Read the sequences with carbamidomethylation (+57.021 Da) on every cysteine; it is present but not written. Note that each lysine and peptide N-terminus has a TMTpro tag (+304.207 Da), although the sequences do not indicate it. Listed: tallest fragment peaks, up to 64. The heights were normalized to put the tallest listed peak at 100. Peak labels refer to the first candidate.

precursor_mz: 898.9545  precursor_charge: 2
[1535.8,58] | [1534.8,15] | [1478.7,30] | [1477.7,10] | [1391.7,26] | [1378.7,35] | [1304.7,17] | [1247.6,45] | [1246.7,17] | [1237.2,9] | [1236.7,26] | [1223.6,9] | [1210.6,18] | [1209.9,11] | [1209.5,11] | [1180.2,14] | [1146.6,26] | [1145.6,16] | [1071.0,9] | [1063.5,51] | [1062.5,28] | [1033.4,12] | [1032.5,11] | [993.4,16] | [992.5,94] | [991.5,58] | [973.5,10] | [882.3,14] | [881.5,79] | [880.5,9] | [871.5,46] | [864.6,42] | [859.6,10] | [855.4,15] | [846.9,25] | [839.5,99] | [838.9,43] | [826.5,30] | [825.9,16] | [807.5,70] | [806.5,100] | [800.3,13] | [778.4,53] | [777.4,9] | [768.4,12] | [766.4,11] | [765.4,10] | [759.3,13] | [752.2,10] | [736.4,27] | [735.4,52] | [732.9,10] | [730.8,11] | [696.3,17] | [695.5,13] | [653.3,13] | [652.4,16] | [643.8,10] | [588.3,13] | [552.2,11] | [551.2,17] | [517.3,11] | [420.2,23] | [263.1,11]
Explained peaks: {"b5": 806.5, "y10": 991.5, "a5": 778.4, "b4": 735.4, "y11": 1062.5, "b4 isotope": 736.4, "b1": 420.2, "y6": 551.2, "b9": 1246.7, "b8": 1145.6, "y7": 652.4, "b13": 1534.8, "b3": 588.3, "y12": 1209.5, "b7": 1032.5, "y2": 263.1, "b2": 517.3, "y8": 765.4, "y10-H2O": 973.5, "b12": 1477.7}
ID: DPAFAPELTGSSGPF - 99%
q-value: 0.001; Source protein: biotin carboxylase (KY5_5057c, A0A291QF60); Neutral mass: 1795.894 Da; Peptide ends: one end was not made by the enzyme; Order not shown by the fragments: P6-E7, G10-S12, P14-F15

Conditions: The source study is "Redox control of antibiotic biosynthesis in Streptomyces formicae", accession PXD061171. The sample comes from Streptomyces formicae. Sample details: material: whole-cell biomass; medium: SFM agar; time: 5 days growth. Digestion protease: trypsin. Instrument: Orbitrap Eclipse (fragmentation by CID). Fragment m/z values are accurate only to about 0.5.